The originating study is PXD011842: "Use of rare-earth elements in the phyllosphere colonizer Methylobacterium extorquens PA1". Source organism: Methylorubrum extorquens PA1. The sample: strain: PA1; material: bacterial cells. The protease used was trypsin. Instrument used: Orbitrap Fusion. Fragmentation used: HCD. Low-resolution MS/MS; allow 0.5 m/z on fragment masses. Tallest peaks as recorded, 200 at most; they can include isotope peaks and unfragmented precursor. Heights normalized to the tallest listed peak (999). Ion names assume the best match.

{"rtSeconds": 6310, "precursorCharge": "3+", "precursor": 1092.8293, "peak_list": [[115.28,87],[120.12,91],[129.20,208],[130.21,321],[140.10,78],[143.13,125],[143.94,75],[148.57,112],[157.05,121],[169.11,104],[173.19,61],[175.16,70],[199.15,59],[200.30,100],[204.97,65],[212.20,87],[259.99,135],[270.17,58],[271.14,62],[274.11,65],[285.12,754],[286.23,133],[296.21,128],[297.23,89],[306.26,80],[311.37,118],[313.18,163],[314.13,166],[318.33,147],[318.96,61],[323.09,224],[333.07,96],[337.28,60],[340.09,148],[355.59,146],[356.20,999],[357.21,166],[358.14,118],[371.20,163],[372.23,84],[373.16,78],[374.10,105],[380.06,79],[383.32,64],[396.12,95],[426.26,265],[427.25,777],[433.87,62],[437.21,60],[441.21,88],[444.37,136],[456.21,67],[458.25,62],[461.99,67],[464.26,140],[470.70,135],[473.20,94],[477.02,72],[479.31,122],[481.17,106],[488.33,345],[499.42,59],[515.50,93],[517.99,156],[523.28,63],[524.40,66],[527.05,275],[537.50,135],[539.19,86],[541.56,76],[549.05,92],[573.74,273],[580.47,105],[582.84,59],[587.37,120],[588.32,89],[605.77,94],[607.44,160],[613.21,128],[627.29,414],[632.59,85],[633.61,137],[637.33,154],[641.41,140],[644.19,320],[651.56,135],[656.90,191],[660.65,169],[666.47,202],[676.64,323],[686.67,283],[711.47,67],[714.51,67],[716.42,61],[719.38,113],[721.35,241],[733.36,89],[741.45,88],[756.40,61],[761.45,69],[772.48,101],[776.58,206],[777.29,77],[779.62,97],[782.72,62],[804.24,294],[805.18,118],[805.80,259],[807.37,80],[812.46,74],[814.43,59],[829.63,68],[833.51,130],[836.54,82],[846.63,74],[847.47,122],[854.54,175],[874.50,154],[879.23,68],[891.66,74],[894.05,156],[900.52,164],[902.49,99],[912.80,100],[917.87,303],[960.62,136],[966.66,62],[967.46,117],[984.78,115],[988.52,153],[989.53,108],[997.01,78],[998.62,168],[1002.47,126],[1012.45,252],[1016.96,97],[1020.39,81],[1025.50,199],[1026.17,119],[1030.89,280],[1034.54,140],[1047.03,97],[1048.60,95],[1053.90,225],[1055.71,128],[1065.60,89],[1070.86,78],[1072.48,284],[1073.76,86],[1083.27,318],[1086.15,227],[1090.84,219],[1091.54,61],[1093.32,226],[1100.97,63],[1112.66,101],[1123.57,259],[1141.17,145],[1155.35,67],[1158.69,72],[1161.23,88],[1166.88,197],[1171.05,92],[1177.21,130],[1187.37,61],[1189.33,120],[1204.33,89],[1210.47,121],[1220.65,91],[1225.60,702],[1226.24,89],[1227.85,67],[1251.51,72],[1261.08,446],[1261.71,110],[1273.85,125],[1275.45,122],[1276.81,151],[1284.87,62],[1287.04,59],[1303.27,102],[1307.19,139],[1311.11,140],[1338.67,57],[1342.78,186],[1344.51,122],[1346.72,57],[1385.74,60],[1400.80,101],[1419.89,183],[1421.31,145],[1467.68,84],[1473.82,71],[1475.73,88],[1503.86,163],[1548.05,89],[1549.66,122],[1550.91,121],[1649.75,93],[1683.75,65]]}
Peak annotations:
- b3, 356.20
- b4, 427.25
- b2, 285.12
- b6-NH3, 627.29
- b6, 644.19
- y19++, 1083.27
- y9-H2O, 1072.48
- y4, 426.26
- b3 isotope, 357.21
- y20++, 1141.17
- y13, 1549.66
- b1 or y1-H2O, 157.05
- b5, 587.37
- immonium F, 120.12
- b22++, 1158.69
- y1, 175.16
Peptide candidates: {"[Carbamyl]-LQAAC[Carbamidomethyl]GIAPADVMVSTVENTDEDWSFGHGR": "40%"}
Neutral mass: 3275.466 Da